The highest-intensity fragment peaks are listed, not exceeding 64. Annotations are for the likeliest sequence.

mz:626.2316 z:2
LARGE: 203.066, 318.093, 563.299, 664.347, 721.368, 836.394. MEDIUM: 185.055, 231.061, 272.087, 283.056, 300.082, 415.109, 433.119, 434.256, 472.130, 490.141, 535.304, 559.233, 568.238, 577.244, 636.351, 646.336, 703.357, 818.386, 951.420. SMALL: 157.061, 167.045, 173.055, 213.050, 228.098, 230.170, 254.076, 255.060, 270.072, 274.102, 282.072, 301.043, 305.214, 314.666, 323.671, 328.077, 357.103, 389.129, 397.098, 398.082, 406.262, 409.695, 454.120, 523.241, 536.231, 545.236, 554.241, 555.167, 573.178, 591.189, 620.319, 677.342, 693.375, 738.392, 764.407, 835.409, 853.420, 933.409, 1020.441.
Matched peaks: internal GD = 173.055 | y2-H3PO4 = 203.066 | internal DD = 231.061 | internal TGD = 274.102 | y2 = 301.043 | tag ion = 305.214 | y3-H3PO4 = 318.093 | internal TGDD = 389.129 | a1 = 406.262 | y4-H3PO4 = 433.119 | b1 = 434.256 | y5-H3PO4 = 490.141 | a2 = 535.304 | b2 = 563.299 | precursor-H3PO4 2+ = 577.244 | y6-H3PO4 = 591.189 | a3 = 636.351 | b3-H2O = 646.336 | b3 = 664.347 | a4 = 693.375 | b4-H2O = 703.357 | b4 = 721.368 | b5-H2O = 818.386 | b5 = 836.394 | b6-H2O = 933.409 | b6 = 951.420 | b7-H3PO4 = 1020.441
First choice: (tmtpro)-EETGDDS(ph)D
Certainty: near certain, 99%
Runners-up: none close
Modified residues: a TMTpro tag on the N-terminus and phosphorylation on S7
Elemental formula: C39[13C]7H72N9[15N]2O27P
Monoisotopic mass: 1250.4512 Da
Matched intensity: 72%
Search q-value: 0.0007

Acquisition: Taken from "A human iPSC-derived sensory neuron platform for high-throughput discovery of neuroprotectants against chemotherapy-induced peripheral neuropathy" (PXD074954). Organism of origin: Homo sapiens. Conditions of this sample: run type: fraction series; extract: Fe-NTA phosphopeptide enrichment; fraction: 6. Proteins were subjected to digestion with trypsin. Instrument used: Orbitrap Ascend. Fragmentation used: HCD.